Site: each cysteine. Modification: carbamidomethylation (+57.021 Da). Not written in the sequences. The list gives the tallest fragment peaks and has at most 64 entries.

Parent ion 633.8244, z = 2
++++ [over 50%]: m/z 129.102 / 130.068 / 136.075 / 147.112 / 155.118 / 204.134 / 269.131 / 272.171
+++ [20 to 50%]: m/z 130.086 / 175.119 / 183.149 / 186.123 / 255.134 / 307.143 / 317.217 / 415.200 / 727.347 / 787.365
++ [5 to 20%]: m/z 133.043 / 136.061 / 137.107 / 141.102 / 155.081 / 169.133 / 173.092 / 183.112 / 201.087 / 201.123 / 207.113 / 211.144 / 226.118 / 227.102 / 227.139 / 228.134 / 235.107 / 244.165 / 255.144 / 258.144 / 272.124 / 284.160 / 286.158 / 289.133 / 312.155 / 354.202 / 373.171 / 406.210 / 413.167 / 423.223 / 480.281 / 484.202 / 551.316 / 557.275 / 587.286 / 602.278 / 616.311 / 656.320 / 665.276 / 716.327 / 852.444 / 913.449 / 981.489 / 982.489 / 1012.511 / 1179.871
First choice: [Delta:H(2)C(2)]-MKETAEAYLGK (prob. 0.90)
Mods: an acetaldehyde adduct on the N-terminus
Calculated mass: 1265.6326 Da
Cleavages seen: 8 of 10
Organism: Homo sapiens
Precursor neutral mass: 1265.634 Da
Residues the ladder does not order: M1-K2, T4-A5
Labelled peaks: 129.10: y1-H2O; 130.07: a1; 130.09: y1-NH3; 136.08: immonium Y; 147.11: y1; 155.08: int TA-H2O; 173.09: int TA; 186.12: y2-H2O; 201.09: int AE; 204.13: y2; 207.11: int AY-CO; 235.11: int AY; 258.14: int KE; 269.13: b2-NH3; 272.12: int AEA; 286.16: b2; 317.22: y3; 373.17: int TAEA; 415.20: b3; 480.28: y4; 551.32: y5; 587.29: b5; 716.33: b6; 787.37: b7; 852.44: y8; 981.49: y9

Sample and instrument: Organism: Homo sapiens. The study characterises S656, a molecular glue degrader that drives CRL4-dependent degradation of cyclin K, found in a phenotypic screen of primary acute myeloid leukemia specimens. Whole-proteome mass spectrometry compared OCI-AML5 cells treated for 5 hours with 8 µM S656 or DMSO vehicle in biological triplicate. Recorded for this sample: strain: OCI-AML5; material: cells. Cleavage enzyme: trypsin. Mass spectrometer Q Exactive HF, fragmentation HCD.